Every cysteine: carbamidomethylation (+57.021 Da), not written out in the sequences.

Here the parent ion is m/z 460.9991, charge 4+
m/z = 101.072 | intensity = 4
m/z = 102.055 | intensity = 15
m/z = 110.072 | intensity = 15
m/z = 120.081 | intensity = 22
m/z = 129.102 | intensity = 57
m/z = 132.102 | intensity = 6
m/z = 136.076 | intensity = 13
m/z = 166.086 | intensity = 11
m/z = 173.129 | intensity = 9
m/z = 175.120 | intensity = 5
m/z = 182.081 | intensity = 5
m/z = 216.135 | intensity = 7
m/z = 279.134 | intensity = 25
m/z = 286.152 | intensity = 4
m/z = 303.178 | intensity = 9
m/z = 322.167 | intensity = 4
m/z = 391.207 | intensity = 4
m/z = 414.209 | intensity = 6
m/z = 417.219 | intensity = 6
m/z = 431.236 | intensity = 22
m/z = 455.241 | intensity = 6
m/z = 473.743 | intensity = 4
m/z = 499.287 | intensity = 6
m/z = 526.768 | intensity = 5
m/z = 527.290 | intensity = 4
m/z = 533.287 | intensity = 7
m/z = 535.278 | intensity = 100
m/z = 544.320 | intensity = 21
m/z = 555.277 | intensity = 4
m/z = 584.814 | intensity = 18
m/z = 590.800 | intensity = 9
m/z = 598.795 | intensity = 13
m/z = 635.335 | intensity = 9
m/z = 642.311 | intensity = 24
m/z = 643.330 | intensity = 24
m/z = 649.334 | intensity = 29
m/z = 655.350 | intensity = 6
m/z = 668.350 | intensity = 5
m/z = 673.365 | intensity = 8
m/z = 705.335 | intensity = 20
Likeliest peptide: RAGSQLRNADVELQQR (strong)
Elemental formula: C74H129N29O26 | Error: +0.5 ppm | Share of listed intensity explained: 45% | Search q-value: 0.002 | Protein: AP-2 complex subunit alpha-1 (AP2A1, O95782) | Organism: Homo sapiens
Explained peaks: 101.072 = imm Q, 102.055 = imm E, 175.120 = y1, 286.152 = y2-NH3, 303.178 = y2, 414.209 = y3-NH3, 431.236 = y3, 526.768 = b10-NH3^2, 527.290 = y4-NH3, 535.278 = b10^2, 544.320 = y4, 584.814 = b11^2, 649.334 = b12^2, 655.350 = y5-H2O, 673.365 = y5

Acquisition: Species: Homo sapiens. The sample: material: prefrontal cortex, sarkosyl-insoluble filament extract; clinical group: FTLD-TDP type C; extract: sarkosyl-insoluble, chymotrypsin digest; fraction: 3. The peptides come from proteins digested with chymotrypsin. The instrument was Q Exactive Plus, and the fragmentation method was HCD.